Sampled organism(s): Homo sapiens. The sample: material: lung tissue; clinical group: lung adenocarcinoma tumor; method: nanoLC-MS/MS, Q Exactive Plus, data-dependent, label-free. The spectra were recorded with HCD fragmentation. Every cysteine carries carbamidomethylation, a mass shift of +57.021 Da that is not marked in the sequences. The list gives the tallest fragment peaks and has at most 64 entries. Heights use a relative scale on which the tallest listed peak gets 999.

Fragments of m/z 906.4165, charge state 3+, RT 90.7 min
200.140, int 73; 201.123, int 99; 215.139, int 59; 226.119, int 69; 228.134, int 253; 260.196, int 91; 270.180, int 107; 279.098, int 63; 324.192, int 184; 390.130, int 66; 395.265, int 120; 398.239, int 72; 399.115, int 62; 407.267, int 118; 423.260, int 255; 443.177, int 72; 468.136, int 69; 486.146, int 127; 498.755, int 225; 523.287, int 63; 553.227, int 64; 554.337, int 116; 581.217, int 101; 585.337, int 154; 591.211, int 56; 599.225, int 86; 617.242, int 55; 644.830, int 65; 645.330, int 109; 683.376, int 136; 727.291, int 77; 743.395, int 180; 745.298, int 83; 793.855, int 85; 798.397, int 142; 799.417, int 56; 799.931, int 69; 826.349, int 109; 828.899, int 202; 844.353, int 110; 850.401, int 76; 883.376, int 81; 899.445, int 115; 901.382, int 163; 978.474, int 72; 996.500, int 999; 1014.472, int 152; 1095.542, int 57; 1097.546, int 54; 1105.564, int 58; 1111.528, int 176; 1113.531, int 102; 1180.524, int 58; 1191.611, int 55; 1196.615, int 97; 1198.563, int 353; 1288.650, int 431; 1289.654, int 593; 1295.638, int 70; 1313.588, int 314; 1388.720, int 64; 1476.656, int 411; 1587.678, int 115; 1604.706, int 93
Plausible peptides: {"EDGDSIQVGLVQYN(+0.98)SDPTDEFFLK": "99%"}
PTMs: deamidation on N14 | Molecular formula: C120H177N27O45 | Bond coverage: 17 of 23 | Source protein: Collagen alpha-3(VI) chain (COL6A3, P12111) | Residues: 1671-1694 | Observed mass: 2716.228 Da
Labelled peaks: 996.500 = y8 | 1476.656 = y12 | 1198.563 = y10 | 1313.588 = y11 | 228.134 = int QV | 498.755 = y8^2 | 1111.528 = y9 | 901.382 = b9 | 1014.472 = b10 | 798.397 = y6 | 683.376 = y5 | 486.146 = b5-18 | 407.267 = y3 | 554.337 = y4 | 1587.678 = y13-17 | 899.445 = y7 | 844.353 = b8 | 826.349 = b8-18 | 270.180 = int VGL | 1113.531 = b11 | 201.123 = int SI | 1604.706 = y13 | 260.196 = y2 | 599.225 = b6-18 | 793.855 = y13-18^2 | 745.298 = b7 | 883.376 = b9-18 | 727.291 = b7-18 | 200.140 = int QV-28 | 978.474 = y8-18 | 398.239 = int IQVG | 443.177 = int PTDE | 279.098 = int YN(+0.98) | 399.115 = b4-18 | 1095.542 = b11-18 | 617.242 = b6